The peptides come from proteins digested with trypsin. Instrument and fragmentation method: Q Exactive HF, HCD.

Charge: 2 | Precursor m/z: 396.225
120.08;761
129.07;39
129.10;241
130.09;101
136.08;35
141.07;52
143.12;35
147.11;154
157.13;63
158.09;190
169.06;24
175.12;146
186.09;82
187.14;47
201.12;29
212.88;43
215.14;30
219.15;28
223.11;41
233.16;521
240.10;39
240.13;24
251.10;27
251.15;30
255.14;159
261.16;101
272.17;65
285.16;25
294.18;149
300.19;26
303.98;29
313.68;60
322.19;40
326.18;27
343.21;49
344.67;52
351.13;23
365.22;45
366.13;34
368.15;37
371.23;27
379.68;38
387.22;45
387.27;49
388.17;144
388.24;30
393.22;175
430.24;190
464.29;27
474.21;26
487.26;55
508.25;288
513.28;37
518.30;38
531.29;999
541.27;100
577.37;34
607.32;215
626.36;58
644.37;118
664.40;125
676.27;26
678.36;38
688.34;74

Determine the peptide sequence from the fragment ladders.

The precursor appears at m/z 396.225 with charge 2+; its neutral mass is 790.435 Da.

With water plus a proton (19.018) as the starting point, the y ladder from the C-terminus reads:
y1 175.12: +156.10 = R
y2 272.17: +97.05 = P
y3 343.21: +71.04 = A
y4 430.24: +87.03 = S
y5 531.29: +101.05 = T
y6 644.37: +113.08 = L/I
Subtracting the last y ion from MH+: 147.07 = F

We match the spectrum to FLTSAPR, calculated mass 790.434 Da. The mass differences alone cannot distinguish L from I.

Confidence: 99%
Identified fragments:
| m/z | ion |
|---|---|
| 120.08 | imm F |
| 158.09 | y1-17 |
| 175.12 | y1 |
| 187.14 | internal LT-28 |
| 215.14 | internal LT |
| 233.16 | a2 |
| 255.14 | y2-17 |
| 261.16 | b2 |
| 272.17 | y2 |
| 313.68 | y6-18^2 |
| 326.18 | y3-17 |
| 343.21 | y3 |
| 387.22 | parent-18^2 |
| 430.24 | y4 |
| 513.28 | y5-18 |
| 531.29 | y5 |
| 626.36 | y6-18 |
| 644.37 | y6 |